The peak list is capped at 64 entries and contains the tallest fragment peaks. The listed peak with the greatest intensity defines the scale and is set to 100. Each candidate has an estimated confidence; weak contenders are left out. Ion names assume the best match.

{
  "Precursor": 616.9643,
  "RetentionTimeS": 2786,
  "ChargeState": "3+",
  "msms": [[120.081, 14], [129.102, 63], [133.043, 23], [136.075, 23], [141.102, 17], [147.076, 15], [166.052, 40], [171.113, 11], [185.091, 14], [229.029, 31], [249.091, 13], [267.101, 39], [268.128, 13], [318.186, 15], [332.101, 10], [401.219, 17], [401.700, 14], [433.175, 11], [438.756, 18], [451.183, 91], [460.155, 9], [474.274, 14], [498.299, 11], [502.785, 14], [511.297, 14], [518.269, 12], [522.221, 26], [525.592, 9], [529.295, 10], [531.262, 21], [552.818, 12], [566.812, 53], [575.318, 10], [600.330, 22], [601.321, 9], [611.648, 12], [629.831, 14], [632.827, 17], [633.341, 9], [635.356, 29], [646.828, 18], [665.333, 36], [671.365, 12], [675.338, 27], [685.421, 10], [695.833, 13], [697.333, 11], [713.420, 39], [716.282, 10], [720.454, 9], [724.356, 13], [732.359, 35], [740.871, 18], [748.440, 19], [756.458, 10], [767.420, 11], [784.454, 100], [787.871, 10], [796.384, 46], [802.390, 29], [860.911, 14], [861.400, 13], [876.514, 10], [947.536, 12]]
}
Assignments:
imm F	120.08
imm C(cam)	133.04
y7(2+)	401.70
y5	518.27
y6	665.33
y12(2+)	695.83
b6	732.36
y7	802.39
y15(2+)	860.91
First choice: KC[Carbamidomethyl]AVC[Carbamidomethyl]LDTVHFGRQAS (prob. 90%)
Bond coverage: 6 of 15; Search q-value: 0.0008; Organism: Homo sapiens; Neutral mass: 1847.871 Da

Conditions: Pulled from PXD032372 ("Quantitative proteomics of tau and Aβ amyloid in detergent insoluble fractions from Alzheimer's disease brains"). The sample under study is from Homo sapiens. Experimental condition: material: frontal cortex; clinical group: Alzheimer's disease. Peptides were generated by digestion with Lys-N. Spectra were recorded on Orbitrap Eclipse using HCD fragmentation.